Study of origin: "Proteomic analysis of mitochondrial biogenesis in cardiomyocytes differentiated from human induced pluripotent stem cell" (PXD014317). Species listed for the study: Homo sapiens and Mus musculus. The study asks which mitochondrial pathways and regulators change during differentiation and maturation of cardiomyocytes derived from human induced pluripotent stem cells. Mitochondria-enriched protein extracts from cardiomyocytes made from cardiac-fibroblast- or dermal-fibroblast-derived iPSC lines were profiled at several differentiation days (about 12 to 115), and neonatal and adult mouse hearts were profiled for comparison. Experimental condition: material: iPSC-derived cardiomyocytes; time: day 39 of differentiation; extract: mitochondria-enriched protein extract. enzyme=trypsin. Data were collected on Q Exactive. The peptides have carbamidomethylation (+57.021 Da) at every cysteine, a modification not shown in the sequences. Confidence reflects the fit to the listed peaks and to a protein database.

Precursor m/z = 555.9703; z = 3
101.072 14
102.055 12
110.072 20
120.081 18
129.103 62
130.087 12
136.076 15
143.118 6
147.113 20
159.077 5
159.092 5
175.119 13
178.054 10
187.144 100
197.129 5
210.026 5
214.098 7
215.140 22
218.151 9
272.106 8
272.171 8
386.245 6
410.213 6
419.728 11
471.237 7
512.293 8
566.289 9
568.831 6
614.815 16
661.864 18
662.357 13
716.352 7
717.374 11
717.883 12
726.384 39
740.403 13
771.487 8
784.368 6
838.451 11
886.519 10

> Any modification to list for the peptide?
No modification to report.

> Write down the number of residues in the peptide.
Number of residues: 15.

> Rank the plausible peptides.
{"TLEGELHDLRGQVAK": "confident, 99%"}

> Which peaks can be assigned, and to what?
147.11: y1 +K, 218.15: y2 +A, 771.49: y7, 386.25: y7 2+, 886.52: y8 +D, 512.29: y9 2+ +H, 568.83: y10 2+ +L, 661.86: y12 2+ +GE, 726.38: y13 2+ +E, 215.14: b2 +TL, 129.10: y1-H2O, 130.09: y1-NH3, 717.37: y13-H2O 2+, 197.13: b2-H2O, 187.14: a2, 101.07: immonium Q, 102.06: immonium E, 110.07: immonium H

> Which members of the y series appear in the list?
y1, y2, y7, y8, y9, y10, y12 and y13.

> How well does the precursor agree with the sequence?
The theoretical value, m/z 555.9688, yields a relative error of +2.7 ppm.